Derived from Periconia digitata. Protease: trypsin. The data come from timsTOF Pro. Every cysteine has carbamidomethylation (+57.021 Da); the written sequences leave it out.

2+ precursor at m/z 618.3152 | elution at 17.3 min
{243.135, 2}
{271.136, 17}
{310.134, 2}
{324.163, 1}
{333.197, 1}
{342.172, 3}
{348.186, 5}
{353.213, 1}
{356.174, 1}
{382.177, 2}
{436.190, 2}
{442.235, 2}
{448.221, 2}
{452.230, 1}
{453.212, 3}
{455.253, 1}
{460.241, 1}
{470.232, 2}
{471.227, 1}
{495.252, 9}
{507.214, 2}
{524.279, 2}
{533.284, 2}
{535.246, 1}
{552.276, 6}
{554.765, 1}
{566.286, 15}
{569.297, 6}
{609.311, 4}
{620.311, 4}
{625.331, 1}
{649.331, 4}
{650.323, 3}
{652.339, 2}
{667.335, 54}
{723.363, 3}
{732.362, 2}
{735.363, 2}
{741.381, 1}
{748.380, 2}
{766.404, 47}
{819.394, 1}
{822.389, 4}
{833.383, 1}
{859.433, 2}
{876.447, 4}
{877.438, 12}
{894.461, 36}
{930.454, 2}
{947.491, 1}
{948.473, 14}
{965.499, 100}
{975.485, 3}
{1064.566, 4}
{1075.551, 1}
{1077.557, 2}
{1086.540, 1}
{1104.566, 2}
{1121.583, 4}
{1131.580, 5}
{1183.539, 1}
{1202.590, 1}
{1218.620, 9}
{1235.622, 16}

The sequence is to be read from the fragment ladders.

The neutral mass of the precursor (m/z 618.3152, 2+) is 1234.616 Da.

y series (read from the C-terminus; start 19.018, water plus a proton):
y? 348.186: +329.168 = a stretch of undetermined residues
y? 495.252: +147.066 = F
y? 566.286: +71.034 = A
y? 667.335: +101.049 = T
y? 766.404: +99.069 = V
y? 894.461: +128.057 = Q
y? 965.499: +71.038 = A
y? 1064.566: +99.067 = V
y? 1121.583: +57.017 = G
How far from the last y ion to MH+? 114.04 = N

b series, read from the N-terminus, beginning at a proton (1.007):
b? 271.136: +270.129 = a gap, perhaps N + R
b? 342.172: +71.036 = A
b? 470.232: +128.060 = Q
b? 569.297: +99.065 = V
b? 741.381: +172.084 = a gap, perhaps A + T

Sequence with mass gaps: NGVAQVTAF[329.168].

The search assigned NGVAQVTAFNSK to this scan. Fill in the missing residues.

329.168 = NSK (calculated 329.170)
Total: 1234.631 Da calculated, 1234.616 Da from the precursor.

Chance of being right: 0.99
Peak annotations: 271.14 (b3), 324.16 (b4-H2O), 342.17 (b4), 348.19 (y3), 442.24 (a5), 453.21 (b5-NH3), 470.23 (b5), 495.25 (y4), 524.28 (y10-NH3^2), 552.28 (b6-NH3), 566.29 (y5), 569.30 (b6), 609.31 (parent-H2O^2), 649.33 (y6-H2O), 652.34 (b7-H2O), 667.34 (y6), 723.36 (b8-H2O), 741.38 (b8), 766.40 (y7), 876.45 (y8-H2O), 877.44 (y8-NH3), 894.46 (y8), 947.49 (y9-H2O), 948.47 (y9-NH3), 965.50 (y9), 1064.57 (y10), 1104.57 (y11-NH3), 1121.58 (y11), 1235.62 (parent)